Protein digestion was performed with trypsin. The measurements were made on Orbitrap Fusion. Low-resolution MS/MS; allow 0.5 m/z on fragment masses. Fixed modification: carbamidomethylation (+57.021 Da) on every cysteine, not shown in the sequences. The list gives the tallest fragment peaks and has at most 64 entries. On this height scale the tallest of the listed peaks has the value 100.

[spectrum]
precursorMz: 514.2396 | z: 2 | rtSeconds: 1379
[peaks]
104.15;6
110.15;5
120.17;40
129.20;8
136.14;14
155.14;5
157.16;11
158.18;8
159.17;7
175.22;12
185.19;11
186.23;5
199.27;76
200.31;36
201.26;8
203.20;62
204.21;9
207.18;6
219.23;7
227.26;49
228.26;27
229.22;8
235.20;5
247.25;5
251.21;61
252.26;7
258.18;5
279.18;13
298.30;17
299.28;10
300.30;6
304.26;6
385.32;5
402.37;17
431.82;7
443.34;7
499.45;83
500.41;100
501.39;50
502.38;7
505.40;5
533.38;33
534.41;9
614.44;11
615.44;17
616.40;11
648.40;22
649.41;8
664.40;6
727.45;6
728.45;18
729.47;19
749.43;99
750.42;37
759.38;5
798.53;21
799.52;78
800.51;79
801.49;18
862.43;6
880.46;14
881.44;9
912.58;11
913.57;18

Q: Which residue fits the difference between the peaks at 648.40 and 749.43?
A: A difference of 101.03 is observed; it matches threonine (T), residue mass 101.05.

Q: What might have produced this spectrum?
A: FMTDMGGLR
Probability correct: 99%

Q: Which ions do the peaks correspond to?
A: [(104.15, "imm. M"), (157.16, "y1-H2O"), (175.22, "y1"), (251.21, "a2"), (279.18, "b2"), (385.32, "y4-NH3"), (402.37, "y4"), (505.40, "prec-H2O^2+"), (533.38, "y5"), (534.41, "y5 iso1"), (648.40, "y6"), (649.41, "y6 iso1"), (749.43, "y7"), (750.42, "y7 iso1"), (862.43, "y8-H2O"), (880.46, "y8"), (881.44, "y8 iso1")]

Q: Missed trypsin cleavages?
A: There are none.

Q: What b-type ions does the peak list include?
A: b2.